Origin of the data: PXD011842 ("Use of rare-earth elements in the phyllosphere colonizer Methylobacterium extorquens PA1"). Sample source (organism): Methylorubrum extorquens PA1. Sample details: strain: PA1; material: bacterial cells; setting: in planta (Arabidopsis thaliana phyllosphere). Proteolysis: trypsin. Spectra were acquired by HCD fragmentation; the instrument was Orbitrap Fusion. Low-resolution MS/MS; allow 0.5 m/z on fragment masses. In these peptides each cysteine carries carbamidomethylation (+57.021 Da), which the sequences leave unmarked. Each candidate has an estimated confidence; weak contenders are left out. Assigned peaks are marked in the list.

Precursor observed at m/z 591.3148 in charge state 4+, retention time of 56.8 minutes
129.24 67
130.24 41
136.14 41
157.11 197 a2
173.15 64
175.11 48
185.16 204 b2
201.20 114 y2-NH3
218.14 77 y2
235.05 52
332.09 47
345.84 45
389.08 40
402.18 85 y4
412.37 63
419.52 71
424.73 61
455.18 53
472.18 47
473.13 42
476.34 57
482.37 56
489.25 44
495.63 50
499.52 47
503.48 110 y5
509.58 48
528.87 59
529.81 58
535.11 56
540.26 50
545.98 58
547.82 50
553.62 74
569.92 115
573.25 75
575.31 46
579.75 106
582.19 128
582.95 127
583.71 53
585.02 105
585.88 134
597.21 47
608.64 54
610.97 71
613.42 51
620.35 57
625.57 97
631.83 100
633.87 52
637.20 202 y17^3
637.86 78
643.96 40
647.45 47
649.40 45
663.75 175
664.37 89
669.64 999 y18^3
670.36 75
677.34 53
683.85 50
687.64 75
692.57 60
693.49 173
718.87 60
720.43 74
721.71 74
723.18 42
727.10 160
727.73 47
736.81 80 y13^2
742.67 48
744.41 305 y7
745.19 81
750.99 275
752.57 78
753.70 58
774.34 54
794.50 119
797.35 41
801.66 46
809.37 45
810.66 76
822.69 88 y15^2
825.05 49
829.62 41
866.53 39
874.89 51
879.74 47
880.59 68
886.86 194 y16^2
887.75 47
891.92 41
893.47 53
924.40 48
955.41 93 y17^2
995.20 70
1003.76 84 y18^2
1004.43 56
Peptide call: LATAPHQGDRLDVEDLQTALAK - 0.99
Modified residues: none
Elemental formula: C101H168N30O35
Theoretical neutral mass: 2361.2288 Da
Precursor error: +0.5 ppm
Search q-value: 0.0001
Neutral mass: 2361.230 Da